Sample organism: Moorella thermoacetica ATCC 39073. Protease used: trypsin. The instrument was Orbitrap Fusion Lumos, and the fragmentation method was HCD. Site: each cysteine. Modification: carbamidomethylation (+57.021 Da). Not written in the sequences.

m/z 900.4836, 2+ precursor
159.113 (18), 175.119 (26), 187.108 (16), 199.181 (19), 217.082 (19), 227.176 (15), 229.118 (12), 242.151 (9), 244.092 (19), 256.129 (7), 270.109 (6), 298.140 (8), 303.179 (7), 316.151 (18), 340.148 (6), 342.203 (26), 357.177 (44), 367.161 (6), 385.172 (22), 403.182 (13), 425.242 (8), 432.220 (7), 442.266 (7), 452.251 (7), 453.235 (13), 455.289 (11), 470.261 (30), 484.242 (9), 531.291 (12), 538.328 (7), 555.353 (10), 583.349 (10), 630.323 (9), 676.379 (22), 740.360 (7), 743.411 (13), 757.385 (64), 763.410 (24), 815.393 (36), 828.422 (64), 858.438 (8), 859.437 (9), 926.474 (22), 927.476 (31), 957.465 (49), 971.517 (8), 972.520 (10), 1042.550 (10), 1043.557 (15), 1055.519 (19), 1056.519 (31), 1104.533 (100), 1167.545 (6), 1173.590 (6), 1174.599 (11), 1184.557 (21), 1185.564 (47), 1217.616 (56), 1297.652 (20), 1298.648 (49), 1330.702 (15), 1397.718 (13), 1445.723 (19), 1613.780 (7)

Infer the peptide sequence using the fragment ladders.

A precursor at m/z 900.4836 with charge 2+ means a neutral mass of 1798.953 Da.

Beginning at water plus a proton (19.018), read the y ions from the C-terminus:
y1 175.119: +156.101 = R
y3 432.220: +257.101 = maybe A + W, or C(+57.02) + P, or E + Q; order not shown
y4 531.291: +99.071 = V
y6 757.385: +226.094 = maybe E + P; order not shown
y7 828.422: +71.037 = A
y8 957.465: +129.043 = E
y9 1104.533: +147.068 = F
y10 1217.616: +113.083 = L/I
y11 1330.702: +113.086 = L/I
y12 1445.723: +115.021 = D
Intact peptide (MH+) less the final y ion: 354.24 = unidentified residues

The b series goes from the N-terminus, and its starting value is a proton (1.007):
b2 227.176: +226.169 = a gap consistent with L/I + L/I
b4 470.261: +243.085 = maybe D + Q, or E + N, or G + W; order not shown
b5 583.349: +113.088 = L/I

Given the precursor mass, the b ion at 227.176 and the y ion at 1445.723 break bonds that are 128.07 apart: Q

Together the steps give [226.169 Da]QDLLFEA[226.094 Da]V[257.101 Da]R, with each open stretch written as its mass. Leu and Ile weigh the same, so both are written L.

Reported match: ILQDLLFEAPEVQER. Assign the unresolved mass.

- IL: calculated 226.168, observed 226.169
- PE: calculated 226.095, observed 226.094
- QE: calculated 257.101, observed 257.101
Whole peptide: calculated 1798.947 Da, measured 1798.953.

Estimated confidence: 0.99
Peak identities: 175.119 y(1), 199.181 a(2), 227.176 b(2), 229.118 internal-DL, 242.151 internal-LQ, 244.092 internal-QD, 298.140 internal-EAP, 342.203 internal-DLL, 357.177 internal-LQD, 432.220 y(3), 442.266 a(4), 452.251 b(4)-18, 453.235 b(4)-17, 470.261 b(4), 531.291 y(4), 555.353 a(5), 583.349 b(5), 740.360 y(6)-17, 757.385 y(6), 828.422 y(7), 957.465 y(8), 1104.533 y(9), 1217.616 y(10), 1330.702 y(11), 1445.723 y(12)
Probably co-isolated: SVSEVLEEYSPYLQR (2+), giving 187.108 b(2), 303.179 y(2), 403.182 b(4), 676.379 y(5), 763.410 y(6), 926.474 y(7), 1055.519 y(8), 1184.557 y(9)